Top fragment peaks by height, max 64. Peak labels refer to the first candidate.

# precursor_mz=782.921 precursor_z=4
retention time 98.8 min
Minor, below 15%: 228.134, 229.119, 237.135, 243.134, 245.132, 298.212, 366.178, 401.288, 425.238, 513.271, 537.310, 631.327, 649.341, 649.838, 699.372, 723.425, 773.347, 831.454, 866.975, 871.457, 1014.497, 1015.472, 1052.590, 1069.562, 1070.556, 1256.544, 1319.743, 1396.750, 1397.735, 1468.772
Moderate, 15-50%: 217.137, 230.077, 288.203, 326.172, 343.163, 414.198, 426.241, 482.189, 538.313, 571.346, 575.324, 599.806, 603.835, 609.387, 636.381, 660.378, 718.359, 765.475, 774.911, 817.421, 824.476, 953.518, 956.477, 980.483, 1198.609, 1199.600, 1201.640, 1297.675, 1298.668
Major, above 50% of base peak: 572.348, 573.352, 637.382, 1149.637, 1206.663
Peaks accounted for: 1206.663 = y11+, 1149.637 = y10+, 603.835 = y11++, 1198.609 = b11+, 953.518 = y8+, 824.476 = y7+, 343.163 = NDI internal, 575.324 = y10++, 230.077 = ND internal, 599.806 = b11++, 774.911 = y14++, 414.198 = AIND internal, 1201.640 = y22++, 660.378 = y12++, 609.387 = y5+, 956.477 = b9+, 326.172 = PVE internal, 288.203 = y2+, 1297.675 = b12+, 1070.556 = b10+ isotope, 243.134 = IE internal, 401.288 = y3+, 649.838 = b12++ isotope, 228.134 = IN internal, 1319.743 = y12+, 649.341 = b12++, 1069.562 = b10+, 723.425 = y6+, 298.212 = b3+, 866.975 = y16++, 831.454 = y15++, 229.119 = DI internal, 1052.590 = y9+, 1468.772 = b28-H2O++, 1396.750 = b13+
Peptide: AIIESGRNDIEVVAINDLGPVETNAHLLR (0.99)
Modified residues: none | Elemental formula: C135H226N40O45 | Theoretical neutral mass: 3127.6626 Da | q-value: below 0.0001 | Source protein: Glyceraldehyde-3-phosphate dehydrogenase (Pden_4465, A1BAI5) | Location: 20-48 | Species: Paracoccus denitrificans | Precursor neutral mass: 3127.655 Da
Apparently also in the isolation window: SPEANYLPGPDDIYVSPDMIR, charge 3, m/z 783.71; its peaks: 631.327 = y5+, 718.359 = y6+, 817.421 = y7+, 980.483 = y8+, 1256.544 = b12+

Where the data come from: Taxonomy: Paracoccus denitrificans PD1222. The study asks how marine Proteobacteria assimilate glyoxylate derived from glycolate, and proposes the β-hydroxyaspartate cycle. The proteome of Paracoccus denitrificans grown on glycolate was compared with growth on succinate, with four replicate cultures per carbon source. The sample: strain: PD1222; material: cells; time: mid-exponential phase; extract: SDS lysate, tryptic peptides (SP3). Digestion: trypsin. Source instrument: Q Exactive.